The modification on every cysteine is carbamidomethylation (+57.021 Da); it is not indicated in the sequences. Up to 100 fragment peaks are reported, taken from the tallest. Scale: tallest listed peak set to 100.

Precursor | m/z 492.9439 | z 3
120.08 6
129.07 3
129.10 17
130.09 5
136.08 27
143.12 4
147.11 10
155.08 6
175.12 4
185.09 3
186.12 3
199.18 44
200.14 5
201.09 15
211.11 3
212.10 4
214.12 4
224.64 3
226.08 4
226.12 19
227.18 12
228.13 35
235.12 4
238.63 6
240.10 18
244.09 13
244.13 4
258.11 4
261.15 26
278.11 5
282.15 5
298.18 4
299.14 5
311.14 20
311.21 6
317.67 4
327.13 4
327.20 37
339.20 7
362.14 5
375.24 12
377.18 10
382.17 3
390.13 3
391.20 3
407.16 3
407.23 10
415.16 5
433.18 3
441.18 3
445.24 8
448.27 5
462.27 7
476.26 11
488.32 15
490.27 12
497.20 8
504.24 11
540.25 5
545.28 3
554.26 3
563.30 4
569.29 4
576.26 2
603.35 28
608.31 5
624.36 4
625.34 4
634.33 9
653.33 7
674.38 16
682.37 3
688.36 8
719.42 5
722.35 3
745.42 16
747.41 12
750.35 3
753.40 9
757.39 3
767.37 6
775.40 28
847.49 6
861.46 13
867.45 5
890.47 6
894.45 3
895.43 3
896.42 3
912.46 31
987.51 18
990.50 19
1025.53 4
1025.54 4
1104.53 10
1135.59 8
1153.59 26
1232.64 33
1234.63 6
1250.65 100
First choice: LLPGALHSAINENK (prob. 99%)
Calculated mass: 1475.8096 Da | Precursor mass error: +0.2 ppm | Backbone bonds with an ion: 10 of 13 | Protein match: Bifunctional lysine-specific demethylase and histidyl-hydroxylase (LOC113505739, A0A7E5WU31) | Location: 377-390 | Protein's organism: Trichoplusia ni | Order not shown by the fragments: G4-A5, A9-I10, N11-E12
Annotation:
129.10: y1-H2O
130.09: y1-NH3
147.11: y1
199.18: a2
226.12: int(PGA)
227.18: b2
244.13: y2-NH3
261.15: y2
339.20: int(LPGA)
476.26: int(PGALH)
504.24: y4
563.30: int(PGALHS)
682.37: y13(2+)
688.36: y6
757.39: y7-H2O
775.40: y7
894.45: y8-H2O
895.43: y8-NH3
896.42: y8-NH3+i
912.46: y8
1025.54: y9
1135.59: y11-H2O
1153.59: y11
1232.64: y12-H2O
1250.65: y12

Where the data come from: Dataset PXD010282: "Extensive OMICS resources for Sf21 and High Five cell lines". Organisms in this study: Spodoptera frugiperda and Trichoplusia ni. Sample details: strain: High Five; material: cells; extract: tryptic peptides, high pH reversed-phase prefractionated; method: MaxQuant Andromeda peak list, HCD FTMS. Protein digestion was performed with trypsin. Fragment m/z values are singly charged equivalents where a charge could be assigned, and as recorded otherwise.